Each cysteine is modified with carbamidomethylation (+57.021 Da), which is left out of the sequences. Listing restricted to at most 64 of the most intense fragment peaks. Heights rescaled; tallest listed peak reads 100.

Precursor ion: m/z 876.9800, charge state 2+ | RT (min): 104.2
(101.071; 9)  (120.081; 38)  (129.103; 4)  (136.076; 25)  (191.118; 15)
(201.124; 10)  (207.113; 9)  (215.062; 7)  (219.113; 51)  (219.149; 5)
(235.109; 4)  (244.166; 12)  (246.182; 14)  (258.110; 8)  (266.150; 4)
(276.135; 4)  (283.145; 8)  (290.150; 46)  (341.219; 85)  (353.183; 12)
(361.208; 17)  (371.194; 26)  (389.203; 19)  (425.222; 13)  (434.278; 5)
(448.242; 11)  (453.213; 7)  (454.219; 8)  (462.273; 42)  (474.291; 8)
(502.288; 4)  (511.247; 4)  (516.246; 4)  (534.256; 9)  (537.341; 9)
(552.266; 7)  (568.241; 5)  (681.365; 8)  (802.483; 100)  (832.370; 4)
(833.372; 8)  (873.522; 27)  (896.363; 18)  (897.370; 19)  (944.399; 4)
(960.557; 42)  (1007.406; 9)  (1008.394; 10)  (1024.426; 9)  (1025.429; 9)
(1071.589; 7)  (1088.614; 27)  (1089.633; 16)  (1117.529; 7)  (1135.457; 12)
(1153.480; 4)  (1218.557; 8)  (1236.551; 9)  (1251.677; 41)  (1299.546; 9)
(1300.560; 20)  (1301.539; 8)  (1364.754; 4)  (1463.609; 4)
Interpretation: ISSTLYQSAPPAPVPPK
Confidence: very high, 99%
Monoisotopic mass: 1751.9458 Da
Precursor mass error: -0.2 ppm
Share of listed intensity explained: 53%
Bond coverage: 10 of 16
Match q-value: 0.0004
Source protein: Dolichyl-diphosphooligosaccharide--protein glycosyltransferase subunit KCP2 (RCJMB04_19f23, Q5ZJC2)
Residues: 111-127
Species: Gallus gallus
Neutral mass: 1751.945 Da
Stretches of unproven order: I1-S2, S3-T4, P10-A12, P13-V14, P16-K17
Marked peaks:
244.166,y2
341.219,y3
537.341,y5
802.483,y8
873.522,y9
960.557,y10
1088.614,y11
1251.677,y12
1364.754,y13
201.124,b2
389.203,b4
502.288,b5
129.103,y1-H2O
1071.589,y11-NH3
371.194,b4-H2O
361.208,a4
474.291,a5
266.150,int APP
353.183,int SAPP
462.273,int PPAPV
101.071,imm. Q
136.076,imm. Y

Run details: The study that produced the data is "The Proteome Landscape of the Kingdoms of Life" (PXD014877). The sample: organism: Gallus gallus; fraction: high-pH fraction 7. Digest: trypsin. Setup: Q Exactive, HCD.